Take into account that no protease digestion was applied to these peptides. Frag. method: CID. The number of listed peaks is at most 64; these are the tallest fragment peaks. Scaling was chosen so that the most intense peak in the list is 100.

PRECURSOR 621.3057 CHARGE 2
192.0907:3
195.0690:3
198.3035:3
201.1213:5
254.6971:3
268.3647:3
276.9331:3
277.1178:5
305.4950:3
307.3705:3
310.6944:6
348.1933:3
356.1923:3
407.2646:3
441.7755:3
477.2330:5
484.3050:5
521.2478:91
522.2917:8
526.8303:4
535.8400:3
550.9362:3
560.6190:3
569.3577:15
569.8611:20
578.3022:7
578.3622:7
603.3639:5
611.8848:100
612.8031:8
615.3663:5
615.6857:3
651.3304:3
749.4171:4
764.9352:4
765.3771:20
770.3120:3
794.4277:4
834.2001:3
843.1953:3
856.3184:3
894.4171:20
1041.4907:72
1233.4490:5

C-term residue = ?
Lysine (K).

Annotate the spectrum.
- y3, 407.2646
- y4, 522.2917
- y5, 651.3304
- y6, 765.3771
- y7, 894.4171
- y8, 1041.4907
- y8^2+, 521.2478
- b2, 201.1213
- b3, 348.1933
- b4, 477.2330
- internal FE, 277.1178

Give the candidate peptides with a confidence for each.
1. SIFENEDFLK - firm, 99%

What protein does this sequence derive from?
Protein-arginine deiminase type-4 (PADI4, Q9UM07), residues 312 to 321.

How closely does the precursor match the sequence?
The calculated m/z comes out at 621.3061, for an error of -0.6 ppm.

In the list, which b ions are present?
b2, b3 and b4.